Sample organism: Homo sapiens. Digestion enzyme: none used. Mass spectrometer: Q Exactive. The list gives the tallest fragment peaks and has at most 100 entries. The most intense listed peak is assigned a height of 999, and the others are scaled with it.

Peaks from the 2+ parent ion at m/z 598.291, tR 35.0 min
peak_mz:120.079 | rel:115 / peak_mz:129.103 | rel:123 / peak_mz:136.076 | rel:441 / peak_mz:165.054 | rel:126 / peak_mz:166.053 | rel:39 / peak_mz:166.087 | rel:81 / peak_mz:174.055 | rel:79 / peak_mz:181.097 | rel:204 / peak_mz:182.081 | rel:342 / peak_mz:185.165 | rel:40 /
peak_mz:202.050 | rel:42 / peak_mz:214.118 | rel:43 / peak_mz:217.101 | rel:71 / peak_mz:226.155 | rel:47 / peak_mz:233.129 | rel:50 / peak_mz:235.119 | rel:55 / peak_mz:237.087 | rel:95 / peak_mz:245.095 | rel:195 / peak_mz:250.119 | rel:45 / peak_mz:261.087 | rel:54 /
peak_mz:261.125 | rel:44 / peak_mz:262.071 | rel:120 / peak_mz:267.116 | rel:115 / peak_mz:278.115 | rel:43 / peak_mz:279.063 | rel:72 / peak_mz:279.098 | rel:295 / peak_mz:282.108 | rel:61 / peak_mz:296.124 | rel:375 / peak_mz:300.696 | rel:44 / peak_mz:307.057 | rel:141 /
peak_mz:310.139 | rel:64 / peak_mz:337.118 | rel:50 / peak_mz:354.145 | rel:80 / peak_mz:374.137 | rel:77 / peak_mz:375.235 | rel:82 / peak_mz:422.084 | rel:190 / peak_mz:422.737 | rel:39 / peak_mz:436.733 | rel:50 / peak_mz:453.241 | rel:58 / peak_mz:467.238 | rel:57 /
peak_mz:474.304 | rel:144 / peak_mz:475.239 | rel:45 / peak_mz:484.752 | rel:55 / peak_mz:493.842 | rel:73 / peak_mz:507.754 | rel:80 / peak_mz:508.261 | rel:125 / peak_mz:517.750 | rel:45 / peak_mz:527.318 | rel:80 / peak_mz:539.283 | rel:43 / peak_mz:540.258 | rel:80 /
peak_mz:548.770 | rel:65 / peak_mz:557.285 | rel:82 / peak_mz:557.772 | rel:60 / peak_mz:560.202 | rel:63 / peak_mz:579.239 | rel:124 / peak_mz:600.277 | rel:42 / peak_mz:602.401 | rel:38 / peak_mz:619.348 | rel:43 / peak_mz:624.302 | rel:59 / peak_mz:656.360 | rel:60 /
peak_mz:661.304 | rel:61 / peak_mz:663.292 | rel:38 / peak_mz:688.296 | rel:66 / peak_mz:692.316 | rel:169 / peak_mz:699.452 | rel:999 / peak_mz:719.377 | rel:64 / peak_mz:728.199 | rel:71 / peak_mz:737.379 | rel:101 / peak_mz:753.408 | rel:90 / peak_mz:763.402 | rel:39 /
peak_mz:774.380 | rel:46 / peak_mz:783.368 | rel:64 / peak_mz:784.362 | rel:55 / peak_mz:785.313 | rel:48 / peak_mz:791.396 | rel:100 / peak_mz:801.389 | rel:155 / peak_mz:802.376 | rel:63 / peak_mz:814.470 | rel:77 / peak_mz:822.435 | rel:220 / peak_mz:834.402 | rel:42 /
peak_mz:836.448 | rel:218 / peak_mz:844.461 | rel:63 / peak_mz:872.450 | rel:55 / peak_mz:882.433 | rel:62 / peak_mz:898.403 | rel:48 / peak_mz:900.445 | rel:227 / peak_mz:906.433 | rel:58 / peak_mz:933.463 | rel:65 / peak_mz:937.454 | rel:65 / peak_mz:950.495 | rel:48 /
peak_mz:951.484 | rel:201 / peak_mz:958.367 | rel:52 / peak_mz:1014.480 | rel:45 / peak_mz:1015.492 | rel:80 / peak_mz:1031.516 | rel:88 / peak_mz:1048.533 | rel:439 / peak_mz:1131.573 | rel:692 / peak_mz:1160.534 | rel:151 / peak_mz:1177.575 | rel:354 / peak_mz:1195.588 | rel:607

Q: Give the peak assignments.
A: 182.081 = y(1) +Y | 296.124 = y(2) +N | 822.435 = y(7) | 951.484 = y(8) +E | 1048.533 = y(9) +P | 245.095 = b(2) +M[+15.9949]P | 374.137 = b(3) +E | 560.202 = b(5) +GE | 688.296 = b(6) +K | 801.389 = b(7) +L | 900.445 = b(8) +V | 1014.480 = b(9) +N | 507.754 = b(9)++ | 278.115 = y(2)-H2O | 279.098 = y(2)-NH3 | 619.348 = y(5)-NH3 | 933.463 = y(8)-H2O | 467.238 = y(8)-H2O++ | 1031.516 = y(9)-NH3 | 181.097 = b(2)-CH4SO | 310.139 = b(3)-CH4SO | 624.302 = b(6)-CH4SO | 737.379 = b(7)-CH4SO | 783.368 = b(7)-H2O | 784.362 = b(7)-NH3 | 836.448 = b(8)-CH4SO | 882.433 = b(8)-H2O | 950.495 = b(9)-CH4SO | 217.101 = a(2) | 872.450 = a(8) | 136.076 = Imm-Y

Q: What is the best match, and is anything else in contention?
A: M[+15.9949]PEGEKLVNY - 0.99

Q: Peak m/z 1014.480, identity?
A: m/z 1014.480 is due to b(9), that is, the first 9 residues (MPEGEKLVN), charge 1+.